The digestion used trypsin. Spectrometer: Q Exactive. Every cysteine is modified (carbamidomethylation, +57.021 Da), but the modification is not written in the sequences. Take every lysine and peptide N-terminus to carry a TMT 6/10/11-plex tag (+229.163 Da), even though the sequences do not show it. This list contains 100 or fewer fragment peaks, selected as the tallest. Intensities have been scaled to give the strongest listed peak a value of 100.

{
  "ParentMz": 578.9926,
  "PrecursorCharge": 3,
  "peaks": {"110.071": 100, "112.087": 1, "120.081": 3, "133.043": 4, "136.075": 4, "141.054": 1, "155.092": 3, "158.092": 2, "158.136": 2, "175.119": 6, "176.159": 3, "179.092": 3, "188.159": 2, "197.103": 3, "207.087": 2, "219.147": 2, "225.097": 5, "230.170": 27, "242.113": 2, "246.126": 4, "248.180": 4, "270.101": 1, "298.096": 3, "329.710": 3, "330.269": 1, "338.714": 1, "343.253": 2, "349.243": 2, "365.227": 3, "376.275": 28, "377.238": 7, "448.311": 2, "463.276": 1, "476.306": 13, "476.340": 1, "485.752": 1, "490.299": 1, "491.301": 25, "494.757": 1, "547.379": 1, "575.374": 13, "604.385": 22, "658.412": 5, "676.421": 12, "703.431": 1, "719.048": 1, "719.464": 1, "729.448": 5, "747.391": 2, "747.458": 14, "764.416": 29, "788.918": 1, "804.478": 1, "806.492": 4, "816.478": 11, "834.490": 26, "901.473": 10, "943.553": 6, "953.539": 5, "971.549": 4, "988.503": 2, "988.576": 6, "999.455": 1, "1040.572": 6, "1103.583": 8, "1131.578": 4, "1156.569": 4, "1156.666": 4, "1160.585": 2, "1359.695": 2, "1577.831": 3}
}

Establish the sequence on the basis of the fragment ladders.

Precursor (3+) at m/z 578.9926: neutral mass 1733.956 Da.

y ladder, read from the C-terminal end, beginning with water plus a proton (19.018):
y1 376.275: +357.257 = K(+229.16)
y2 491.301: +115.026 = D
y3 604.385: +113.084 = L/I
y4 764.416: +160.031 = C(+57.02)
y5 901.473: +137.057 = H
y6 988.503: +87.030 = S
y8 1160.585: +172.082 = possibly A + T (order not shown)
The last y ion falls 574.38 short of MH+, which corresponds to residues left unassigned

Start at 1.007 (a proton) and follow the b series from the N-terminus:
b1 377.238: +376.231 = F with the terminal +229.16
b2 476.306: +99.068 = V
b3 575.374: +99.068 = V
b4 676.421: +101.047 = T
b5 747.458: +71.037 = A
b6 834.490: +87.032 = S
b7 971.549: +137.059 = H
b8 1131.578: +160.029 = C(+57.02)
b10 1359.695: +228.117 = possibly D + L/I, or E + V (order not shown)
Remainder from the last b ion to MH+ minus water: 357.26 = K(+229.16)

Sequence matched: FVVTASHCIDK (theoretical mass 1733.954 Da). Telling L from I takes more than these masses.

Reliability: almost certain
Peak identities: y1 376.275 | y2 491.301 | y3 604.385 | y4 764.416 | y5 901.473 | y6 988.503 | y6^2 494.757 | y8 1160.585 | b1 377.238 | b2 476.306 | b3 575.374 | b4 676.421 | b5 747.458 | b6 834.490 | b7 971.549 | b8 1131.578 | b10 1359.695 | y4-NH3 747.391 | y6-H2O^2 485.752 | b4-H2O 658.412 | b5-H2O 729.448 | b6-H2O 816.478 | b7-H2O 953.539 | a1 349.243 | a2 448.311 | a3 547.379 | a5 719.464 | a6 806.492 | a7 943.553 | a8 1103.583 | internal SH-CO 197.103 | internal SH-H2O 207.087 | internal SH 225.097 | internal HC-CO 270.101 | internal HC 298.096 | imm. H 110.071 | imm. F 120.081 | imm. C(cam) 133.043 | intact tag 230.170